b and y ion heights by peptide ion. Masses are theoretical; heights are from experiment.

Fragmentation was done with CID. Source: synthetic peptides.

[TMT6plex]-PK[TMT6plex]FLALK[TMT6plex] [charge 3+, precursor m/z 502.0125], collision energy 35
188.642, 1 <y1²⁺>;
342.744, 14 <b2²⁺>;
376.276, 15 <y1>;
416.278, 31 <b3²⁺>;
472.820, 42 <b4²⁺>;
489.360, 16 <y2>;
508.339, 24 <b5²⁺>;
560.397, 31 <y3>;
564.881, 14 <b6²⁺>;
589.407, 3 <y6²⁺>;
673.481, 100 <y4>;
820.549, 5 <y5>;
1015.670, 1 <b5>;
1128.755, 1 <b6>

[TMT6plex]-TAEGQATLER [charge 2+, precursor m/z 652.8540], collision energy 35
304.162, 6 <y2>;
331.218, 29 <b1>;
359.198, 2 <y6²⁺>;
402.255, 24 <b2>;
417.246, 5 <y3>;
487.749, 5 <y9²⁺>;
518.293, 12 <y4>;
531.298, 90 <b3>;
588.319, 20 <b4>;
589.330, 28 <y5>;
716.378, 40 <b5>;
717.389, 23 <y6>;
774.410, 100 <y7>;
787.415, 40 <b6>;
888.462, 46 <b7>;
903.453, 31 <y8>;
974.490, 57 <y9>;
1001.547, 24 <b8>;
1130.589, 86 <b9>

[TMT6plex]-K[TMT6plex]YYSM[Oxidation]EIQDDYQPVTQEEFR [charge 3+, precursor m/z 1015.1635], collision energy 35
322.187, 7 <y2>;
451.230, 7 <y3>;
457.281, 3 <b3²⁺>;
500.797, 7 <b4²⁺>;
503.254, 7 <y8²⁺>;
574.315, 5 <b5²⁺>;
580.273, 10 <y4>;
587.428, 7 <b1>;
638.836, 33 <b6²⁺>;
695.378, 23 <b7²⁺>;
708.331, 13 <y5>;
750.491, 7 <b2>;
759.407, 42 <b8²⁺>;
809.379, 47 <y6>;
816.921, 87 <b9²⁺>;
827.871, 3 <y13²⁺>;
874.434, 87 <b10²⁺>;
884.413, 7 <y14²⁺>;
908.447, 10 <y7>;
913.555, 8 <b3>;
948.934, 3 <y15²⁺>;
955.966, 62 <b11²⁺>;
1000.587, 5 <b4>;
1005.500, 100 <y8>;
1019.995, 30 <b12²⁺>;
1068.522, 5 <b13²⁺>;
1118.056, 23 <b14²⁺>;
1133.559, 30 <y9>;
1147.622, 5 <b5>;
1168.580, 7 <b15²⁺>;
1232.609, 12 <b16²⁺>;
1276.665, 7 <b6>;
1296.622, 57 <y10>;
1297.130, 30 <b17²⁺>;
1361.652, 12 <b18²⁺>;
1389.749, 13 <b7>;
1411.649, 43 <y11>;
1435.186, 8 <b19²⁺>;
1517.807, 3 <b8>;
1526.676, 25 <y12>;
1632.834, 2 <b9>;
1654.734, 17 <y13>;
1747.861, 3 <b10>;
1767.818, 5 <y14>;
1910.925, 3 <b11>

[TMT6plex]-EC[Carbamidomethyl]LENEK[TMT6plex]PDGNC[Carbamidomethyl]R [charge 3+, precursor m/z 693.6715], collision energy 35
359.213, 3 <b1>;
506.214, 55 <y4>;
519.243, 3 <b2>;
538.279, 15 <y7²⁺>;
602.801, 2 <y8²⁺>;
621.241, 1 <y5>;
632.328, 3 <b3>;
659.822, 11 <y9²⁺>;
681.360, 21 <b7²⁺>;
718.294, 10 <y6>;
724.344, 1 <y10²⁺>;
729.887, 2 <b8²⁺>;
761.370, 8 <b4>;
780.885, 2 <y11²⁺>;
787.400, 100 <b9²⁺>;
815.911, 2 <b10²⁺>;
860.901, 6 <y12²⁺>;
872.932, 5 <b11²⁺>;
875.413, 3 <b5>;
952.948, 9 <b12²⁺>;
1004.456, 8 <b6>

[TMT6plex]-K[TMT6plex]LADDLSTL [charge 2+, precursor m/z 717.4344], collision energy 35
443.792, 38 <b4²⁺>;
501.305, 100 <b5²⁺>;
557.847, 29 <b6²⁺>;
587.428, 10 <b1>;
601.363, 38 <b7²⁺>;
651.887, 31 <b8²⁺>;
700.512, 4 <b2>;
771.549, 2 <b3>;
847.441, 1 <y8>;
886.576, 2 <b4>;
1001.603, 4 <b5>;
1114.687, 4 <b6>;
1201.719, 3 <b7>

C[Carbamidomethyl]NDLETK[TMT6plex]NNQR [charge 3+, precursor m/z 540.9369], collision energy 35
175.119, 6 <y1>;
275.081, 9 <b2>;
303.178, 6 <y2>;
390.108, 21 <b3>;
417.220, 9 <y3>;
444.764, 24 <y5²⁺>;
495.288, 100 <y6²⁺>;
503.192, 21 <b4>;
531.263, 61 <y4>;
545.774, 1 <b7²⁺>;
559.809, 92 <y7²⁺>;
602.795, 7 <b8²⁺>;
616.351, 64 <y8²⁺>;
632.234, 6 <b5>;
659.817, 5 <b9²⁺>;
673.865, 99 <y9²⁺>;
723.846, 12 <b10²⁺>;
730.886, 7 <y10²⁺>;
733.282, 8 <b6>

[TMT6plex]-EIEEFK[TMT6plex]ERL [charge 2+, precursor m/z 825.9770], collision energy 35
288.203, 8 <y2>;
359.213, 24 <b1>;
417.246, 2 <y3>;
461.290, 3 <y5²⁺>;
472.297, 13 <b2>;
525.811, 9 <y6²⁺>;
590.332, 4 <y7²⁺>;
601.339, 32 <b3>;
617.858, 7 <b6²⁺>;
646.874, 39 <y8²⁺>;
682.379, 14 <b7²⁺>;
730.382, 49 <b4>;
760.430, 100 <b8²⁺>;
774.503, 7 <y4>;
877.450, 5 <b5>;
921.572, 35 <y5>;
1050.615, 25 <y6>;
1179.657, 21 <y7>;
1234.708, 4 <b6>;
1292.741, 18 <y8>;
1363.751, 19 <b7>

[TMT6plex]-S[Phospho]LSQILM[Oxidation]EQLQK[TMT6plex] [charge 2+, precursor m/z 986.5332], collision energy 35
376.276, 69 <y1>;
397.169, 19 <b1>;
504.334, 52 <y2>;
510.253, 6 <b2>;
567.823, 3 <y7²⁺>;
597.285, 7 <b3>;
617.418, 50 <y3>;
624.365, 1 <y8²⁺>;
688.394, 3 <y9²⁺>;
725.343, 19 <b4>;
731.910, 2 <y10²⁺>;
745.477, 67 <y4>;
788.453, 2 <y11²⁺>;
838.427, 68 <b5>;
874.520, 65 <y5>;
951.511, 50 <b6>;
1021.555, 57 <y6>;
1098.547, 18 <b7>;
1134.639, 100 <y7>;
1227.589, 25 <b8>;
1247.723, 58 <y8>;
1355.648, 14 <b9>;
1375.782, 26 <y9>;
1462.814, 34 <y10>;
1468.732, 15 <b10>;
1575.898, 25 <y11>;
1596.791, 22 <b11>

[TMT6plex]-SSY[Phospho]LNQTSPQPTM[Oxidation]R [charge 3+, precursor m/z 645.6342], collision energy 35
212.105, 2 <y3²⁺>;
260.631, 3 <y4²⁺>;
317.202, 6 <b1>;
322.154, 12 <y2>;
373.187, 71 <y6²⁺>;
404.234, 6 <b2>;
416.703, 36 <y7²⁺>;
423.202, 4 <y3>;
467.227, 23 <y8²⁺>;
520.255, 100 <y4>;
531.256, 36 <y9²⁺>;
588.277, 64 <y10²⁺>;
648.313, 1 <y5>;
745.366, 99 <y6>;
760.348, 18 <b4>;
766.334, 5 <y12²⁺>;
809.850, 8 <y13²⁺>;
832.398, 58 <y7>;
874.391, 18 <b5>;
933.446, 24 <y8>;
1002.450, 15 <b6>;
1061.504, 3 <y9>;
1103.497, 13 <b7>;
1175.547, 2 <y10>;
1190.529, 23 <b8>

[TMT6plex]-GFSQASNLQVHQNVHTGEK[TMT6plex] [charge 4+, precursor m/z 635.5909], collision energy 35
287.192, 4 <b1>;
332.197, 4 <y4²⁺>;
376.276, 25 <y1>;
381.210, 3 <y8³⁺>;
400.727, 13 <y5²⁺>;
426.897, 13 <y9³⁺>;
434.260, 13 <b2>;
450.261, 4 <y6²⁺>;
459.919, 10 <y10³⁺>;
502.606, 3 <y11³⁺>;
505.318, 16 <y2>;
507.283, 13 <y7²⁺>;
521.292, 12 <b3>;
540.300, 31 <y12³⁺>;
562.340, 100 <y3>;
571.312, 16 <y8²⁺>;
578.315, 21 <y13³⁺>;
607.325, 28 <y14³⁺>;
626.325, 21 <b15³⁺>;
639.841, 16 <y9²⁺>;
649.351, 39 <b4>;
660.008, 27 <b16³⁺>;
663.387, 75 <y4>;
673.690, 13 <y16³⁺>;
679.015, 10 <b17³⁺>;
689.375, 88 <y10²⁺>;
699.870, 13 <b11²⁺>;
702.701, 12 <y17³⁺>;
720.388, 43 <b5>;
722.029, 22 <b18³⁺>;
751.724, 12 <y18³⁺>;
753.405, 51 <y11²⁺>;
763.899, 22 <b12²⁺>;
800.446, 28 <y5>;
807.420, 24 <b6>;
809.947, 66 <y12²⁺>;
820.921, 39 <b13²⁺>;
866.968, 25 <y13²⁺>;
870.455, 97 <b14²⁺>;
899.515, 4 <y6>;
910.484, 18 <y14²⁺>;
921.463, 46 <b7>;
938.984, 15 <b15²⁺>;
946.003, 3 <y15²⁺>;
1013.558, 9 <y7>;
1034.547, 15 <b8>;
1141.616, 3 <y8>;
1162.605, 9 <b9>;
1261.674, 9 <b10>